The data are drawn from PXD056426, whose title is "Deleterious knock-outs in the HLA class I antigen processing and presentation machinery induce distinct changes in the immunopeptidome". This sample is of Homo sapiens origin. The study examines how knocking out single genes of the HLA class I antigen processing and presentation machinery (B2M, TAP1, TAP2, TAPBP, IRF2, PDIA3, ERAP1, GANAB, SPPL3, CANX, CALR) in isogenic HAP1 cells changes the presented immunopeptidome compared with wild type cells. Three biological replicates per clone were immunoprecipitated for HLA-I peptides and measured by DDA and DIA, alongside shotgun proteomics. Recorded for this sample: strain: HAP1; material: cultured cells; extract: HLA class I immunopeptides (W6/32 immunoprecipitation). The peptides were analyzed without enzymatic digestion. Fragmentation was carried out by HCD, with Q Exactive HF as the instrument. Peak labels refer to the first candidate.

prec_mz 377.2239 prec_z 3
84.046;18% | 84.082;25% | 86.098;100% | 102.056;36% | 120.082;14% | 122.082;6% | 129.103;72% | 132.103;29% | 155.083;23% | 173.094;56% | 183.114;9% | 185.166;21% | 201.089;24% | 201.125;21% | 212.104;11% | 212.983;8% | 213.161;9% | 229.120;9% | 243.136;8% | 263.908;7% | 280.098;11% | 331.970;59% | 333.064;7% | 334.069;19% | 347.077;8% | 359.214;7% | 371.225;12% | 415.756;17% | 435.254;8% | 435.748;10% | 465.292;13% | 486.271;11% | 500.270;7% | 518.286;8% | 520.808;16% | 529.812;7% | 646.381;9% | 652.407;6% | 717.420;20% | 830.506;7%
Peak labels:
- 132.103: y1+ +L
- 518.286: y4+ +KEE
- 646.381: y5+ +K
- 717.420: y6+ +A
- 359.214: y6++
- 830.506: y7+ +L
- 415.756: y7++
- 465.292: y8++ +V
- 529.812: y9++ +E
- 201.089: b2+ +AE
- 243.136: y2-H2O+
- 500.270: y4-H2O+
- 520.808: y9-H2O++
- 173.094: a2+
- 185.166: internal-VL-CO
- 201.125: internal-EV-CO
- 213.161: internal-VL
- 229.120: internal-EV
- 84.046: imm E-H2O
- 84.082: imm K-NH3
- 86.098: imm L/I
- 102.056: imm E
Leading candidate: AEVLAKKEEL, probability 0.99
Modified residues: none; Elemental formula: C50H88N12O17; Precursor error: +9.6 ppm; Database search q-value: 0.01; Protein match: S phase cyclin A-associated protein in the endoplasmic reticulum (SCAPER, Q9BY12); Position in protein: 419-428